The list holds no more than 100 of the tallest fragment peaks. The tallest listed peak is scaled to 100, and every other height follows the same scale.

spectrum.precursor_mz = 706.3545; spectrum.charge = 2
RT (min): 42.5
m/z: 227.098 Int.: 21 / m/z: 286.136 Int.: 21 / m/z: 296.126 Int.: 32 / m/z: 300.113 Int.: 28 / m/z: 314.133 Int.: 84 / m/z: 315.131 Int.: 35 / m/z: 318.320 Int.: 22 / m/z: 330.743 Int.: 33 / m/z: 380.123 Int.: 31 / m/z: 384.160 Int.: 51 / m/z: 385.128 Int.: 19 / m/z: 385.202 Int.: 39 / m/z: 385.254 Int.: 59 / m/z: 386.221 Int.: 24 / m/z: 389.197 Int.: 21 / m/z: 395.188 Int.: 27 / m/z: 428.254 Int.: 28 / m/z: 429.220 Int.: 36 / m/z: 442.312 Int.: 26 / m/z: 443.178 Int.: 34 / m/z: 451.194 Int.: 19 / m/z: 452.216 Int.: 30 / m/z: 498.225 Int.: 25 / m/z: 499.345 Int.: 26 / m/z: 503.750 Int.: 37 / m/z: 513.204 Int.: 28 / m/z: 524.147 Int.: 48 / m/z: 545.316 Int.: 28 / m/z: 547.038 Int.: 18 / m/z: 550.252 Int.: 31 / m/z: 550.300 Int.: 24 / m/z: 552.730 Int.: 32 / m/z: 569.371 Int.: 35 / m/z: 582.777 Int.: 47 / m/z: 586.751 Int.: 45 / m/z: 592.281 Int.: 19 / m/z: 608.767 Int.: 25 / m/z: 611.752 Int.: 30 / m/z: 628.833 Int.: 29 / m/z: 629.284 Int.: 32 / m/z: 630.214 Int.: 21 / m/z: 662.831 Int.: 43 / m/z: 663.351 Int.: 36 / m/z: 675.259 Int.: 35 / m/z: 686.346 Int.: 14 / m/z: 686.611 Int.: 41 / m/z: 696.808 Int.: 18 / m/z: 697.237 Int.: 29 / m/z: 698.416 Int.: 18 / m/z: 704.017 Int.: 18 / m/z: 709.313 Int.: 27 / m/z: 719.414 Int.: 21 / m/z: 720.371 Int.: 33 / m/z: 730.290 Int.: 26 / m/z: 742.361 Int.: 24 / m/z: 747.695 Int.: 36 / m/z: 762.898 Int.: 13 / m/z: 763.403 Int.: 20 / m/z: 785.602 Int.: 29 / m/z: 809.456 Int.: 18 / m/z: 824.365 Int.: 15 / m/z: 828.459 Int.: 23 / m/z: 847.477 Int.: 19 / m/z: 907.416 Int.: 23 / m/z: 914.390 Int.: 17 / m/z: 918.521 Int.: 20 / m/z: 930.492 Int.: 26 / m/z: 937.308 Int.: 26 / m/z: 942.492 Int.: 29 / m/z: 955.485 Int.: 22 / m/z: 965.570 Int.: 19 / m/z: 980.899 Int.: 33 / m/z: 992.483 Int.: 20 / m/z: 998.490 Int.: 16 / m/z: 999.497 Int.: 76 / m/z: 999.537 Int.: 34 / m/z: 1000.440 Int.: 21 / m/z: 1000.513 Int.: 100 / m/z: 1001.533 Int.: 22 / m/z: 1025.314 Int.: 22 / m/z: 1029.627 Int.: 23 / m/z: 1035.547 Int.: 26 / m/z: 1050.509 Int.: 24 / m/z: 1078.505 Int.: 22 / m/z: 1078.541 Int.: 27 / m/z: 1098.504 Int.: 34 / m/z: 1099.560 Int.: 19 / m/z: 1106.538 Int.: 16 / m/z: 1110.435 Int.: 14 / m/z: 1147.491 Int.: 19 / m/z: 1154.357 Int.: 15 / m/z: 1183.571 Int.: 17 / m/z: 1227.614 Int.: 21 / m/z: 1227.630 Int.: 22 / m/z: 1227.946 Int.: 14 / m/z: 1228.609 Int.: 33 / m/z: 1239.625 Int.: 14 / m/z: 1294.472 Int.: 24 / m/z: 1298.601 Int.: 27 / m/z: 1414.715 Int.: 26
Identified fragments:
385.25,y3+
569.37,y5+
698.42,y6+
942.49,y8+
999.50,y9+
1227.61,y11+
662.83,y12++
314.13,b3+
914.39,b9+
1183.57,b11+
592.28,b11++
809.46,y7-H2O+
296.13,b3-H2O+
395.19,b4-H2O+
452.22,b5-H2O+
286.14,a3+
Shortlist:
  SPEVGDEEALRPL | high
Formula: C60H98N16O23 | Monoisotopic mass: 1410.6991 Da | Matched intensity: 19% | Bond coverage: 10 of 12 | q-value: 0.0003 | Protein: Nestin (NES, P48681) | Location: 680-692 | Species: Homo sapiens

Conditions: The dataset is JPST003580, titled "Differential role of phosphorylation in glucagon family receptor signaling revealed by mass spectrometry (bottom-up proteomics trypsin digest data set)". The sample was sourced from Homo sapiens. Recorded for this sample: strain: FreeStyle 293-F; material: cells; treatment: vehicle (DMSO); time: 10 min. Digestion enzyme: trypsin.